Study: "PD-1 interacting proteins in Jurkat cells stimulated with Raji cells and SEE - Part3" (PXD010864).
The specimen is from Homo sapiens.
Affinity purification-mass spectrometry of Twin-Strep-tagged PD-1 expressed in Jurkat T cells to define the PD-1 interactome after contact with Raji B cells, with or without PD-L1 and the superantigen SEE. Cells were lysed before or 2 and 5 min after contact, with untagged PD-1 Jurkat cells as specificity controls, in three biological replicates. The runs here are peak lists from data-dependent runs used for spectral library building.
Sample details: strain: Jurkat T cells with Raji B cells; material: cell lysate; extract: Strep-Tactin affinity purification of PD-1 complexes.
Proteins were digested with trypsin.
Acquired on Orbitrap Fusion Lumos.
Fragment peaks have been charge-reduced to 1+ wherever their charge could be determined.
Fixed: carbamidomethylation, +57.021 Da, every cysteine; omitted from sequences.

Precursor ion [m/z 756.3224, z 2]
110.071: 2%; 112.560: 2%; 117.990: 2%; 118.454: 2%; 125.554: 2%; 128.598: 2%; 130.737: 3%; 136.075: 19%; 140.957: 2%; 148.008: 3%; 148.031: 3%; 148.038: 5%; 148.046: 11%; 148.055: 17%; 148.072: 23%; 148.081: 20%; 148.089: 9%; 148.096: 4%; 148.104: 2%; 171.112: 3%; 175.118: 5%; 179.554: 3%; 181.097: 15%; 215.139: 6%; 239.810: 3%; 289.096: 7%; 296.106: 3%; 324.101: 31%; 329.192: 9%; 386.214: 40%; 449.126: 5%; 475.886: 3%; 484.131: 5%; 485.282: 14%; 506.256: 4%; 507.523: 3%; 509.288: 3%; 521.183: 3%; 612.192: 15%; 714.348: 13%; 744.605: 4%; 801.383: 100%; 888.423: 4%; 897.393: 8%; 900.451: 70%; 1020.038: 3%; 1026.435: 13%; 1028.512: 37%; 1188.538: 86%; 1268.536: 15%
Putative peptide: YCCQVSNDVGPGR
ID confidence: very strong, 99%
Other candidates: n/a
Modified residues: only the fixed ones | Elemental formula: C60H94N20O22S2 | Intensity explained: 69% | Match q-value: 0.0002 | Source protein: B-cell receptor CD22 (CD22, P20273) | Species: Homo sapiens
Matched peaks:
110.071: 2% <none>; 112.560: 2% <none>; 117.990: 2% <none>; 118.454: 2% <none>; 125.554: 2% <none>; 128.598: 2% <none>; 130.737: 3% <none>; 136.075: 19% <imm Y>; 140.957: 2% <none>; 148.008: 3% <none>; 148.031: 3% <none>; 148.038: 5% <none>; 148.046: 11% <none>; 148.055: 17% <none>; 148.072: 23% <none>; 148.081: 20% <none>; 148.089: 9% <none>; 148.096: 4% <none>; 148.104: 2% <none>; 171.112: 3% <none>; 175.118: 5% <y1>; 179.554: 3% <none>; 181.097: 15% <none>; 215.139: 6% <none>; 239.810: 3% <none>; 289.096: 7% <int. CQ>; 296.106: 3% <a2>; 324.101: 31% <b2>; 329.192: 9% <y3>; 386.214: 40% <y4>; 449.126: 5% <int. CCQ>; 475.886: 3% <none>; 484.131: 5% <b3>; 485.282: 14% <y5>; 506.256: 4% <none>; 507.523: 3% <none>; 509.288: 3% <none>; 521.183: 3% <none>; 612.192: 15% <b4>; 714.348: 13% <y7>; 744.605: 4% <none>; 801.383: 100% <y8>; 888.423: 4% <none>; 897.393: 8% <none>; 900.451: 70% <y9>; 1020.038: 3% <none>; 1026.435: 13% <none>; 1028.512: 37% <y10>; 1188.538: 86% <y11>; 1268.536: 15% <none>